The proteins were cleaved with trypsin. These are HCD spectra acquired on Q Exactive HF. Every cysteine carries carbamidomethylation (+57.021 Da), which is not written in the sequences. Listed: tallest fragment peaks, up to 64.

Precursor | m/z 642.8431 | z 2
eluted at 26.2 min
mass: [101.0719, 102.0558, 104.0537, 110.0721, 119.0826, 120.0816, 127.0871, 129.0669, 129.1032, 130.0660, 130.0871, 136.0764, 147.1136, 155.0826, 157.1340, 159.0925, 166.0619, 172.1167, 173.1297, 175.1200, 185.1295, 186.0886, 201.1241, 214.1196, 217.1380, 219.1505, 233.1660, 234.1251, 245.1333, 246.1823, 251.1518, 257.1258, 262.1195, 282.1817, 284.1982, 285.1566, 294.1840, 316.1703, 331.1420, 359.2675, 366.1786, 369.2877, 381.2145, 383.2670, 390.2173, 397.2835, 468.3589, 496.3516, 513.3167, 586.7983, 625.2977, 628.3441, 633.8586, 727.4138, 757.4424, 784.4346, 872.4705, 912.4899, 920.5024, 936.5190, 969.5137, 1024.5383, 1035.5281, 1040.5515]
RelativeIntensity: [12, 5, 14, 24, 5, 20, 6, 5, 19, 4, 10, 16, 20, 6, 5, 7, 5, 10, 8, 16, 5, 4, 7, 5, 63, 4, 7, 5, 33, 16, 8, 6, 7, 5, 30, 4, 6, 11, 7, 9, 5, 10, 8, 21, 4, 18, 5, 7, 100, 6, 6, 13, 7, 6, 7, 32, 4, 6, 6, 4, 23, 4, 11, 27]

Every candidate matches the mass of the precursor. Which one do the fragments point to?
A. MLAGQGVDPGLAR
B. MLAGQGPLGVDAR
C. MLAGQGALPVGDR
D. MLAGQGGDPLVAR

A, peptide MLAGQGVDPGLAR.

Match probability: 99%
Assigned peaks: 101.0719 is Imm-Q; 104.0537 is Imm-M; 127.0871 is int. PG-28; 129.0669 is int. AG; 155.0826 is int. PG; 157.1340 is int. LA-28; 175.1200 is y1; 185.1295 is int. LA; 186.0886 is int. GQ; 217.1380 is a2; 245.1333 is b2; 257.1258 is int. AGQ; 285.1566 is int. QGV; 316.1703 is b3; 513.3167 is y5; 628.3441 is y6; 727.4138 is y7; 784.4346 is y8; 912.4899 is y9; 969.5137 is y10; 1040.5515 is y11